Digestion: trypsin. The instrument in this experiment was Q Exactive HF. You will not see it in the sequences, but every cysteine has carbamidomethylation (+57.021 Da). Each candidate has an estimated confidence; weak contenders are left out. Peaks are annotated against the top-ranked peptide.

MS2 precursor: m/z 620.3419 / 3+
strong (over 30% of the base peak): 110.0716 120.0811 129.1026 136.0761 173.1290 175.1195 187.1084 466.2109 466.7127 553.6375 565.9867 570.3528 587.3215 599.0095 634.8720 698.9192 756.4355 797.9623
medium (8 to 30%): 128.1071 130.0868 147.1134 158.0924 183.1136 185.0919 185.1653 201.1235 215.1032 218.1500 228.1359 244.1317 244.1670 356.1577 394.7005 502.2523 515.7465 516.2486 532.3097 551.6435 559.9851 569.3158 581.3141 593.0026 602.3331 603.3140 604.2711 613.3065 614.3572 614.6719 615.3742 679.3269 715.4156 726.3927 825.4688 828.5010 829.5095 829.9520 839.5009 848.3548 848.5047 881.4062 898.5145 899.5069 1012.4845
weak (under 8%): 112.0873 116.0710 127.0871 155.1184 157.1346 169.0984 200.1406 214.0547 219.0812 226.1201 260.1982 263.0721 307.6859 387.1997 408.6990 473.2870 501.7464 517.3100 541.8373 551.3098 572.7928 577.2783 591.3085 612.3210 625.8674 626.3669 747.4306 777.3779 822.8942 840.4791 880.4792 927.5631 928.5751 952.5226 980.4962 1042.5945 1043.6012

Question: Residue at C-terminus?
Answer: R = arginine.

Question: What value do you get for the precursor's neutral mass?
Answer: Result 1858.004 Da; calc: (m/z − 1.00728) × 3.

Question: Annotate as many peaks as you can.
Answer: 175.1195 y1, 387.1997 y3, 541.8373 y9^2, 570.3528 y10^2, 634.8720 y11^2, 698.9192 y12^2, 756.4355 y13^2, 829.9520 y14^2, 553.6375 y14^3, 880.4792 y15^2, 587.3215 y15^3, 201.1235 b2, 158.0924 y1-17, 612.3210 y5-18, 613.3065 y5-17, 726.3927 y6-17, 625.8674 y11-18^2, 626.3669 y11-17^2, 747.4306 y13-18^2, 183.1136 b2-18, 173.1290 a2, 599.0095 precursor-64^3, 614.6719 precursor-17^3, 112.0873 imm R-17

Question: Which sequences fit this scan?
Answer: VTM[Oxidation]DKEGLLLLSRPDR (prob. 0.99)